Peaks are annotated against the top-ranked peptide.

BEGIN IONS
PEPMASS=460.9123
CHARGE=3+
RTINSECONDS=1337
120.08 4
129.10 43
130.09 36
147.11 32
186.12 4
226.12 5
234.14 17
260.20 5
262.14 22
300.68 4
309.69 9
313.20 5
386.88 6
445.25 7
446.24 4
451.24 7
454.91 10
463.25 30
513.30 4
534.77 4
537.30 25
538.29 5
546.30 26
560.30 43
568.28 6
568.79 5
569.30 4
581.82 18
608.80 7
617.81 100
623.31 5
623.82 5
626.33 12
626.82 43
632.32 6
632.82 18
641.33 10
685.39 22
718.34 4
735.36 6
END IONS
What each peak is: y1 (147.11) | y2 (262.14) | y6 (735.36) | y9++ (534.77) | y11++ (641.33) | b3 (313.20) | b8++ (445.25) | b10++ (560.30) | b11++ (617.81) | y1-NH3 (130.09) | y6-NH3 (718.34) | y11-H2O++ (632.32) | y11-NH3++ (632.82) | b11-H2O++ (608.80) | a2 (129.10) | p-H2O+++ (454.91) | immonium F (120.08)
Possible sequences:
#1 VGRFSVSRTEDK | 0.99
Mods: none
Molecular formula: C58H97N19O20
Theoretical neutral mass: 1379.7157 Da
Explained intensity: 57%
Source protein: Serine/threonine-protein kinase WNK1 (Wnk1, P83741)
Position in protein: 1950-1961
Taxon: Mus musculus
Observed mass: 1379.715 Da
Order not fixed by the main ion series: G2-R3, F4-V6, S7-R8, T9-E10

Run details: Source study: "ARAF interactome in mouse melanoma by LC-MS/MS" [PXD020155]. The sample was taken from Mus musculus. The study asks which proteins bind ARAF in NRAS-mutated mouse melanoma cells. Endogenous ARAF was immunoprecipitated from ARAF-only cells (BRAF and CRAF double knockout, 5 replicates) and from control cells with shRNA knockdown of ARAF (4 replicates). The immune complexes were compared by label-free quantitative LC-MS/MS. The sample: strain: NRAS-mutated mouse melanoma cells; material: cultured melanoma cells; medium: HAM F-12 with 10% fetal bovine serum; extract: anti-ARAF immunoprecipitation, on-bead tryptic digest. The protease here was trypsin. Acquired on Q Exactive HF-X with HCD.